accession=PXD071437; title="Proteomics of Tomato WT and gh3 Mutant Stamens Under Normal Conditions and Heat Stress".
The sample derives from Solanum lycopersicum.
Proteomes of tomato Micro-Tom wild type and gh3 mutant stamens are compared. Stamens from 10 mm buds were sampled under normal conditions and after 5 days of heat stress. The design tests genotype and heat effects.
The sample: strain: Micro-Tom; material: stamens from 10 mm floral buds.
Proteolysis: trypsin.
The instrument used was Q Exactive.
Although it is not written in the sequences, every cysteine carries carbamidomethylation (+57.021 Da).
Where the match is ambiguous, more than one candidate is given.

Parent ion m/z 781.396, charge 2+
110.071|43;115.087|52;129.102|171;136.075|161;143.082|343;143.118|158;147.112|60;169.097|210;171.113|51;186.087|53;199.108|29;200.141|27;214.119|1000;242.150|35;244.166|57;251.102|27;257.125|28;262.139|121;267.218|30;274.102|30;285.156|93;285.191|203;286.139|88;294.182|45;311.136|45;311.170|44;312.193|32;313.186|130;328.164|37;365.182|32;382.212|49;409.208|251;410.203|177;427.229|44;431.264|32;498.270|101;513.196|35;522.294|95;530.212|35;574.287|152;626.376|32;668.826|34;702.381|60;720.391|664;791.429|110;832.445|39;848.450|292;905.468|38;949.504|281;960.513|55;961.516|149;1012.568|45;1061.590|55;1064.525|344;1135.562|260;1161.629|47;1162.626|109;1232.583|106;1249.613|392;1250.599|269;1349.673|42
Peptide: AAAVNADTGAPTIFDK, probability 99%
PTMs: none; Molecular formula: C68H108N18O24; Monoisotopic mass: 1560.7784 Da; Explained intensity: 78%; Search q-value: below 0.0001; Protein match: HIT domain-containing protein (LOC101259703, A0A3Q7F0Z5); Precursor neutral mass: 1560.777 Da
Annotation:
110.071|43 ?;115.087|52 a2;129.102|171 y1-H2O;136.075|161 ?;143.082|343 b2;143.118|158 AV-CO internal;147.112|60 y1;169.097|210 AP internal;171.113|51 AV internal;186.087|53 NA internal;199.108|29 PT internal;200.141|27 ?;214.119|1000 b3;242.150|35 AAV internal;244.166|57 ?;251.102|27 ?;257.125|28 ?;262.139|121 y2;267.218|30 ?;274.102|30 DTG internal;285.156|93 AVN internal;285.191|203 a4;286.139|88 ?;294.182|45 PTI-H2O internal;311.136|45 ?;311.170|44 ?;312.193|32 PTI internal;313.186|130 b4;328.164|37 ?;365.182|32 ?;382.212|49 ?;409.208|251 y3;410.203|177 b5-NH3;427.229|44 b5;431.264|32 ?;498.270|101 b6;513.196|35 ?;522.294|95 y4;530.212|35 ?;574.287|152 PTIFD internal;626.376|32 ?;668.826|34 ?;702.381|60 y6-H2O;720.391|664 y6;791.429|110 y7;832.445|39 ?;848.450|292 y8;905.468|38 ?;949.504|281 y9;960.513|55 ?;961.516|149 ?;1012.568|45 ?;1061.590|55 ?;1064.525|344 y10;1135.562|260 y11;1161.629|47 ?;1162.626|109 ?;1232.583|106 y12-NH3;1249.613|392 y12;1250.599|269 ?;1349.673|42 ?